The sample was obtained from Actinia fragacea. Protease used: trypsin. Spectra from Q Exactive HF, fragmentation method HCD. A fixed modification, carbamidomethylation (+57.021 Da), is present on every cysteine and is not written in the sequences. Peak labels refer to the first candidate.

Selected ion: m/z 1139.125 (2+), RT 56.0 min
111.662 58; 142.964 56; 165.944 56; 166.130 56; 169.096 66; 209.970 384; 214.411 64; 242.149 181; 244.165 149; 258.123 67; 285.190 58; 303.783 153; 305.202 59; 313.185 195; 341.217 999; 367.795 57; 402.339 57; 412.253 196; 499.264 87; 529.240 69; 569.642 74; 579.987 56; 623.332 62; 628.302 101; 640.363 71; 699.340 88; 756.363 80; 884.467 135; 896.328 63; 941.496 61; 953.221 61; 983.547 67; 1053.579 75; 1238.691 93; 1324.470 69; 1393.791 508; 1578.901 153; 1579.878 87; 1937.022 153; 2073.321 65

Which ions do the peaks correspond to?
* 244.165 = y2 +PK
* 341.217 = y3 +P
* 412.253 = y4 +A
* 640.363 = y6 +EV
* 983.547 = y9 +ETI
* 1393.791 = y13
* 1578.901 = y15 +GK
* 242.149 = b3 +AAV
* 313.185 = b4 +A
* 499.264 = b5 +W
* 628.302 = b6 +E
* 699.340 = b7 +A
* 756.363 = b8 +G
* 884.467 = b9 +K
* 1937.022 = b19
* 623.332 = y6-NH3
* 285.190 = a4
* 169.096 = AP internal
* 258.123 = AW internal

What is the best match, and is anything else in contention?
AAVAWEAGKPLTVETIEVAPPK
Chance of being right: 99%